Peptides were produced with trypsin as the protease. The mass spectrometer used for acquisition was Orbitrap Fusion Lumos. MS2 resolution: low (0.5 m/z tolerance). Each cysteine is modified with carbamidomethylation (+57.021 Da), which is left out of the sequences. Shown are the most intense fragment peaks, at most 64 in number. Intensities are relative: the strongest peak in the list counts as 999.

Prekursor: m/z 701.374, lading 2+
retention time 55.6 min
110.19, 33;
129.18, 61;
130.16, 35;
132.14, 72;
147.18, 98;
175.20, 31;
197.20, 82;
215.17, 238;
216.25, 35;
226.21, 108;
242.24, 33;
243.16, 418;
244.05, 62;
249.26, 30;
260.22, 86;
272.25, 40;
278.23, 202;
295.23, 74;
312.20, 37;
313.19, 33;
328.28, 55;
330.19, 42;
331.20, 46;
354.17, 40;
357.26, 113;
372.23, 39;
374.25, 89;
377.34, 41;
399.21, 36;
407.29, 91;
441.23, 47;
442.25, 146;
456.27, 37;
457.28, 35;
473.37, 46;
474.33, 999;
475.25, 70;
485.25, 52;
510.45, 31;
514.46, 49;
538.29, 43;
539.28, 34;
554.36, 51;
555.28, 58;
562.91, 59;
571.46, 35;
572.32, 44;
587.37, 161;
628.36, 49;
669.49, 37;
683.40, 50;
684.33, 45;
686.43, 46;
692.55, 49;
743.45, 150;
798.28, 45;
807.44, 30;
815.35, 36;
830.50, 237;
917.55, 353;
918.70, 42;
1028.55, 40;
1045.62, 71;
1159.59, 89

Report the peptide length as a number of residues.
13 residues in total.

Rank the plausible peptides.
IENQSSGVIPVMK
Confidence in the match: 0.99

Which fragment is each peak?
147.18 = y1 | 278.23 = y2 | 377.34 = y3 | 474.33 = y4 | 587.37 = y5 | 686.43 = y6 | 743.45 = y7 | 372.23 = y7^2 | 830.50 = y8 | 917.55 = y9 | 1045.62 = y10 | 1159.59 = y11 | 243.16 = b2 | 357.26 = b3 | 485.25 = b4 | 572.32 = b5 | 815.35 = b8 | 129.18 = y1-H2O | 260.22 = y2-H2O | 456.27 = y4-H2O | 669.49 = y6-NH3 | 1028.55 = y10-NH3 | 554.36 = b5-H2O | 555.28 = b5-NH3 | 215.17 = a2 | 692.55 = precursor-H2O^2 | 475.25 = y4 M+1 | 918.70 = y9 M+1

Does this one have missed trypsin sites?
Missed cleavages: none.

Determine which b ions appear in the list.
b2, b3, b4, b5 and b8.

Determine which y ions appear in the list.
y1, y2, y3, y4, y5, y6, y7, y8, y9, y10 and y11.